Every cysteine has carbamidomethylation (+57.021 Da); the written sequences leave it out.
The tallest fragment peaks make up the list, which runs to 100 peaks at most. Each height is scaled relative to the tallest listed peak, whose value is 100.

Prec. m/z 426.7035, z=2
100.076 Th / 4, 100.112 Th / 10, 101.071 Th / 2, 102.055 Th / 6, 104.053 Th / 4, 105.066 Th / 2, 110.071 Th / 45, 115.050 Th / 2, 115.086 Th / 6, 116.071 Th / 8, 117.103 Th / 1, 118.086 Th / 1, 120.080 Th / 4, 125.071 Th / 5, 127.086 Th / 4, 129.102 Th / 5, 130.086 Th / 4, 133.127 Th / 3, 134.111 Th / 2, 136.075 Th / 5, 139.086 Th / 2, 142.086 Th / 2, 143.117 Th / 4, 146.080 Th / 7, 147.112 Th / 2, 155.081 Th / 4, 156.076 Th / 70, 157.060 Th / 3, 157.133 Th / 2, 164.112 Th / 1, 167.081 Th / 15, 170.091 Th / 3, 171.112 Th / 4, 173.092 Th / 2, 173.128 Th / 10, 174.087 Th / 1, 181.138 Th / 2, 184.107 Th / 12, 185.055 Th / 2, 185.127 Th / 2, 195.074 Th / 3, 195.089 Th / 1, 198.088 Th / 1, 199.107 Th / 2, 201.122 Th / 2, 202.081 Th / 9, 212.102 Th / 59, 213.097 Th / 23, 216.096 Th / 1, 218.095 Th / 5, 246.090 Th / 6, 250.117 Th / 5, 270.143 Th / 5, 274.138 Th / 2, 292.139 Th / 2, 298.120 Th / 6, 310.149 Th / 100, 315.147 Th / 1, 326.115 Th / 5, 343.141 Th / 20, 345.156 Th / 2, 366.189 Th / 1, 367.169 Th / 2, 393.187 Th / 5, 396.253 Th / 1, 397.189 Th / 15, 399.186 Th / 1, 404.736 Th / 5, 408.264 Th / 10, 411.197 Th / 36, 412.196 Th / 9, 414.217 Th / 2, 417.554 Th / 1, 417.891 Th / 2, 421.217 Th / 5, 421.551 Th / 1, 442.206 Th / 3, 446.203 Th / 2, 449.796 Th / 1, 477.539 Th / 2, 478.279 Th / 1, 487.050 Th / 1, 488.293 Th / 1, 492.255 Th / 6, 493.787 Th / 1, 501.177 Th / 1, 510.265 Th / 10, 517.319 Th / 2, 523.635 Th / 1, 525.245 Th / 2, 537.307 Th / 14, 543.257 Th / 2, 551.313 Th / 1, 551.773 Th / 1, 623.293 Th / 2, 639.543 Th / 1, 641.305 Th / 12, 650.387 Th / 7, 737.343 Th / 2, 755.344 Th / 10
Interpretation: PNMVTPGH
Confidence: 99%
Other candidates: none
Modifications: none
Elemental formula: C36H57N11O11S
Error: -4.1 ppm
Backbone bonds with an ion: 7 of 7
Neutral mass: 851.392 Da
Stretches of unproven order: none
Assigned peaks:
156.076  y_1
213.097  y_2
310.149  y_3
411.197  y_4
510.265  y_5
641.305  y_6
755.344  y_7
212.102  b_2
343.141  b_3
442.206  b_4
543.257  b_5
292.139  y_3-18
393.187  y_4-18
492.255  y_5-18
737.343  y_7-18
195.074  b_2-17
326.115  b_3-17
525.245  b_5-18
184.107  a_2
315.147  a_3
414.217  a_4
127.086  int(PG-28)
155.081  int(PG)
171.112  int(TP-28)
173.128  int(VT-28)
199.107  int(TP)
201.122  int(VT)
218.095  int(NM-28)
246.090  int(NM)
345.156  int(NMV)
446.203  int(NMVT)
104.053  Imm-M
110.071  Imm-H

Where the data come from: The biological source of the sample is Homo sapiens. Experimental condition: material: cultured cells; method: SILAC triplex (light, medium, heavy), Q Exactive HCD DDA; mixed cell types: embryonic stem cells, embryonic stem cell-derived MSC, bone marrow-derived MSC; extract: nuclear protein fraction; fraction: 10. Tandem mass spectra were obtained by HCD.